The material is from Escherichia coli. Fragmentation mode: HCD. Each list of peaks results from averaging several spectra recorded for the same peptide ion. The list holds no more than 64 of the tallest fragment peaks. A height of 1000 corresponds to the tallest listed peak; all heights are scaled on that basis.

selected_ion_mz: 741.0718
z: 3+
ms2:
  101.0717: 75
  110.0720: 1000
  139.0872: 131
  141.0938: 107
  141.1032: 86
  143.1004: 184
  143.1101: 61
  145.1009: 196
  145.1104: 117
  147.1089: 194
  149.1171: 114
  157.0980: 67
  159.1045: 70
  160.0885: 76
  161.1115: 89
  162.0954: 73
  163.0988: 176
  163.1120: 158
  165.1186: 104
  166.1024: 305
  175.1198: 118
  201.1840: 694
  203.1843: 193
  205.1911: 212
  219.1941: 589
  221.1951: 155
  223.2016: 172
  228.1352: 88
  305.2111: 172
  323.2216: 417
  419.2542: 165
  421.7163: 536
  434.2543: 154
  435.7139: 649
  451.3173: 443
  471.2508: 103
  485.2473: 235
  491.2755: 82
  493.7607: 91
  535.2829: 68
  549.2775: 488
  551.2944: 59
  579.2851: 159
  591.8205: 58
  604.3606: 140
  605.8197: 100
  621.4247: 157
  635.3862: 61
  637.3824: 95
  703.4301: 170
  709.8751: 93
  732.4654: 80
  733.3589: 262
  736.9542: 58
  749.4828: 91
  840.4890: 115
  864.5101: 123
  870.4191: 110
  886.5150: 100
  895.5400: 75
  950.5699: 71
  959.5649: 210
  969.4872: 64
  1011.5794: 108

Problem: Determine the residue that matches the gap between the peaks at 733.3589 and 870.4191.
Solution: The match is histidine (H): gap 137.0602, residue mass 137.0589.

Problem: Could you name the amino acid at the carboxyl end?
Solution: K, lysine.

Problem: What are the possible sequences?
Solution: (+304.21)-NC(+57.02)PGHVQIFN(+0.98)QGLK(+304.21) 99%

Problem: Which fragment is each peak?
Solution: 101.07 immonium Q, 110.07 immonium H, 305.21 whole tag, 419.25 b1, 435.71 b5++, 451.32 y1, 485.25 b6++, 549.28 b7++, 551.29 a2, 579.29 b2, 605.82 b8++, 621.42 y3, 733.36 b4, 749.48 y4, 864.51 y5, 870.42 b5, 969.49 b6, 1011.58 y6

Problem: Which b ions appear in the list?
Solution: b1, b2, b4, b5, b6, b7 and b8.

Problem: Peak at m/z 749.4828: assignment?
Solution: m/z 749.4828 is labelled y4, which refers to the last 4 residues (QGLK), charge 1+.